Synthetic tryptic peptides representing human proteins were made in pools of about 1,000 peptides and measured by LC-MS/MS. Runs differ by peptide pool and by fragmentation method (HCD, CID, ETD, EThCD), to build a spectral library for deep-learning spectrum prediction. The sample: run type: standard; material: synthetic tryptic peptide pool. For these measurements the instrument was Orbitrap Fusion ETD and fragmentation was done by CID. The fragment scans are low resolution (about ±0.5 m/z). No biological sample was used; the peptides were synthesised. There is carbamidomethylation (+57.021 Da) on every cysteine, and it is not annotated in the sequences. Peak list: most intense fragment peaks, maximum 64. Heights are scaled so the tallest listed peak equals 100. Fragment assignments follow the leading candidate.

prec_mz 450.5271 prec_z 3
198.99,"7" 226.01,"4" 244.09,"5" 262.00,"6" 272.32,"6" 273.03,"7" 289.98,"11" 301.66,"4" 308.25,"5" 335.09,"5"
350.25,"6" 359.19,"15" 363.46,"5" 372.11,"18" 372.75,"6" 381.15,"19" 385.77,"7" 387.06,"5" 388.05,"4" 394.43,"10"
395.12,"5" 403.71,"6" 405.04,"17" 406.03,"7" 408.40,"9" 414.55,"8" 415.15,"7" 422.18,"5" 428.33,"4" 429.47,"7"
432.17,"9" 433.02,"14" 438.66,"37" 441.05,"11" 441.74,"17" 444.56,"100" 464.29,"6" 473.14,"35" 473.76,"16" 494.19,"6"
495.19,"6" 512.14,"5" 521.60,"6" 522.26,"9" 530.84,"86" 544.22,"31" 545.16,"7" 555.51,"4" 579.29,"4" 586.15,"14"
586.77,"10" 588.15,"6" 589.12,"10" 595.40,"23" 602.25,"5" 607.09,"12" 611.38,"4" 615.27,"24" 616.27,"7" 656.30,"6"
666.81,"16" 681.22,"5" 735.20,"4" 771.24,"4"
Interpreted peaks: 444.56 precursor-H2O^3; 530.84 y9^2; 473.14 y8^2; 544.22 y4; 615.27 y5; 595.40 y10^2; 381.15 y3; 372.11 y6^2; 405.04 b3; 359.19 b6-H2O^2; 607.09 b5; 289.98 b2; 589.12 b5-H2O; 545.16 y4 iso1; 616.27 y5 iso1; 262.00 a2; 403.71 b7^2; 602.25 b10^2; 308.25 y5^2; 387.06 b3-H2O; 735.20 b6
Potential peptides:
1. CEDSDKAYSFK, 0.99
Formula: C57H84N14O22S | Calculated monoisotopic mass: 1348.5605 Da | Intensity explained: 57% | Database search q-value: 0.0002 | Stretches of unproven order: S4-D5, S9-F10